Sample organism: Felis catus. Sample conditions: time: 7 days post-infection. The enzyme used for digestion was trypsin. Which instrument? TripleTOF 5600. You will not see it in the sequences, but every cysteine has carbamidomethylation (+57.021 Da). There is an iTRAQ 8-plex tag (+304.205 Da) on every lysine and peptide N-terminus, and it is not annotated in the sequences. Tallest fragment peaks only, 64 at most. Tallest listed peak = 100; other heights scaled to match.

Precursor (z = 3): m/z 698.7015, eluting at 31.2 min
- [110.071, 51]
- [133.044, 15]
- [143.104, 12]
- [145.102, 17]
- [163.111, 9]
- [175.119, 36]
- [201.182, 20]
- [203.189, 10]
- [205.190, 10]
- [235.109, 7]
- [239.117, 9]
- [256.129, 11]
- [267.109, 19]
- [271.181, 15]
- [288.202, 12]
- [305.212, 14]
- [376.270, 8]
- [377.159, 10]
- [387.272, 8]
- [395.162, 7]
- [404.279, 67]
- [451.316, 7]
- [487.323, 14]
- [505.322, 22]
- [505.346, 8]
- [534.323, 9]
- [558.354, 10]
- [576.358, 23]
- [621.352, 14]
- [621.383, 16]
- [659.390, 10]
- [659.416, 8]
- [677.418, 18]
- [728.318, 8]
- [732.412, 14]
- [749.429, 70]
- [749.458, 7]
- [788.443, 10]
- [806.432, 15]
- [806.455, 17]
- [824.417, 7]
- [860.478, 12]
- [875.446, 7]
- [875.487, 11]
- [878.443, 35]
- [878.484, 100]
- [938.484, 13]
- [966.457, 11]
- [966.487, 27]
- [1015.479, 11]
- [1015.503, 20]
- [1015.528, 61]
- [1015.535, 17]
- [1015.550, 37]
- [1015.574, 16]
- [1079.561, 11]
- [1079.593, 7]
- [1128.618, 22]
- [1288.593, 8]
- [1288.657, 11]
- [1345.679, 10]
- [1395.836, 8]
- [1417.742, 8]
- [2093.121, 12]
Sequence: VTATECIHEQSFVIR
Est. probability: 99%
PTMs: only the fixed ones
Mass error: -2.7 ppm
Intensity explained: 59%
Cleavages seen: 13 of 14
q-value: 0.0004
From protein: Integrin beta (ITGB2, A0ABI7ZVN3)
Protein positions: 432-446
Species: Felis catus
Ions assigned: [(110.071, "H immonium"), (133.044, "C(cam) immonium"), (175.119, "y1"), (235.109, "internal-SF"), (267.109, "internal-HE"), (271.181, "y2-NH3"), (288.202, "y2"), (305.212, "tag ion"), (387.272, "y3"), (404.279, "b1"), (487.323, "b2-H2O"), (505.322, "b2"), (558.354, "b3-H2O"), (576.358, "b3"), (621.383, "y5"), (659.390, "b4-H2O"), (677.418, "b4"), (732.412, "y6-NH3"), (749.429, "y6"), (788.443, "b5-H2O"), (806.455, "b5"), (860.478, "y7-H2O"), (878.484, "y7"), (966.487, "b6"), (1015.535, "y8"), (1079.561, "b7"), (1128.618, "y9"), (1288.657, "y10"), (1345.679, "b9")]